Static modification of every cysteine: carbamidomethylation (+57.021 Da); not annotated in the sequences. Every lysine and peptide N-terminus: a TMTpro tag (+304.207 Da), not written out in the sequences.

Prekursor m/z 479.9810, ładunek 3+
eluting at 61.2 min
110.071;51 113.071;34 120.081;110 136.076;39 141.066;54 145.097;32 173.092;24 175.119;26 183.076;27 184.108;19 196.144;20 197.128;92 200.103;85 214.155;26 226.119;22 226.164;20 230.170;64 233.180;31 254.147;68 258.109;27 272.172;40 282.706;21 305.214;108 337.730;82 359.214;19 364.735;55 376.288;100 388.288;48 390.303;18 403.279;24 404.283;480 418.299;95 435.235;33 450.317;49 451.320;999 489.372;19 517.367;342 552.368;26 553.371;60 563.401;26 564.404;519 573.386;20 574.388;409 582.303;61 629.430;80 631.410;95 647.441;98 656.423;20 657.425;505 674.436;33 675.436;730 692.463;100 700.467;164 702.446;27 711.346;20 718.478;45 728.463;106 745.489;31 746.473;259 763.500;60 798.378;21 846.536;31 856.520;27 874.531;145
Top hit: VLGTAQLK, probability 0.99
Chemical formula: C53[13C]14H118N12[15N]4O17
Mass error: -0.0 ppm
Share of listed intensity explained: 74%
Cleavages seen: 7 of 7
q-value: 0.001
Protein: Coiled-coil and C2 domain-containing protein 1A (Cc2d1a, Q66HA5)
Position in protein: 741-748
Precursor neutral mass: 1436.921 Da
Order not fixed by the main ion series: none
Marked peaks: 451.32 = y1, 675.44 = b4, 564.40 = y2, 657.43 = b4-18, 404.28 = b1, 574.39 = b3, 517.37 = b2, 746.47 = b5, 874.53 = b6, 305.21 = intact tag, 728.46 = b5-18, 376.29 = a1, 692.46 = y3, 647.44 = a4, 200.10 = internal-AQ, 763.50 = y4, 718.48 = a5, 145.10 = internal-TA-28, 745.49 = y4-18, 846.54 = y5-18, 856.52 = b6-18, 173.09 = internal-TA, 282.71 = y2^2, 226.16 = y1^2, 489.37 = a2

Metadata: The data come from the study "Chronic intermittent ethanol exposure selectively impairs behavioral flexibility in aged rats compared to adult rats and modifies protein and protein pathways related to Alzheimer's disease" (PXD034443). Organism of origin: Rattus norvegicus. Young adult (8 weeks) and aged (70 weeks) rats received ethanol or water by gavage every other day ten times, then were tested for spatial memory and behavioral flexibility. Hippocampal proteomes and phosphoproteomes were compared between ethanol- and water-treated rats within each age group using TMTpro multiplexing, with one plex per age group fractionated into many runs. Sample conditions: material: hippocampus; time: young adult (8 weeks old at start); tmt mix: ethanol gavage and water gavage rats; fraction: 18. The peptides come from proteins digested with trypsin. The instrument was Q Exactive HF.